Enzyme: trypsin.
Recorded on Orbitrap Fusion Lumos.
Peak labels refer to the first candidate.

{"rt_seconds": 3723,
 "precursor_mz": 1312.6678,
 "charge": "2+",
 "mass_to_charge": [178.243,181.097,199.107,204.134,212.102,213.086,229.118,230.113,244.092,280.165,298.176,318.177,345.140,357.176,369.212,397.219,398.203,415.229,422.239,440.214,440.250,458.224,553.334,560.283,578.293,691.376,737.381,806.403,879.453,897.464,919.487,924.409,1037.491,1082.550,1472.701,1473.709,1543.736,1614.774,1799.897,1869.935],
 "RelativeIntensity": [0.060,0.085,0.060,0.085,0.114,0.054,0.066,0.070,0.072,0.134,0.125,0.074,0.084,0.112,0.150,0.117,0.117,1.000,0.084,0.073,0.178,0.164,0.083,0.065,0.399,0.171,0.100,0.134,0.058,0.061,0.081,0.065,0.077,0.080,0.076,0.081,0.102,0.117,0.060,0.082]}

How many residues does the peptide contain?
Its length is 24 residues.

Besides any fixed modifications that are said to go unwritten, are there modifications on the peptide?
Nope.

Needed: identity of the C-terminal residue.
The residue is lysine (K).

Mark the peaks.
m/z 204.134: y2
m/z 318.177: y3
m/z 415.229: y4
m/z 578.293: y5
m/z 691.376: y6
m/z 806.403: y7
m/z 919.487: y8
m/z 1082.550: y9
m/z 1472.701: y12
m/z 1543.736: y13
m/z 1614.774: y14
m/z 1869.935: y17
m/z 229.118: b2
m/z 357.176: b3
m/z 458.224: b4
m/z 897.464: b9
m/z 397.219: y4-H2O
m/z 398.203: y4-NH3
m/z 440.214: b4-H2O
m/z 737.381: b7-H2O
m/z 879.453: b9-H2O
m/z 181.097: internal TP-H2O
m/z 199.107: internal TP
m/z 212.102: internal PN
m/z 230.113: internal QT
m/z 244.092: internal DQ
m/z 280.165: internal PTV-H2O
m/z 298.176: internal PTV
m/z 345.140: internal DQT
m/z 369.212: internal PTVA
m/z 440.250: internal PTVAA
m/z 553.334: internal PTVAAI
m/z 1473.709: y12 isotope

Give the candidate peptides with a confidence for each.
LDQTPTVAAIAAFQDYLDLYPNGK (very high)

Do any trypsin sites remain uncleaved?
It has none.

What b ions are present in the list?
b2, b3, b4 and b9.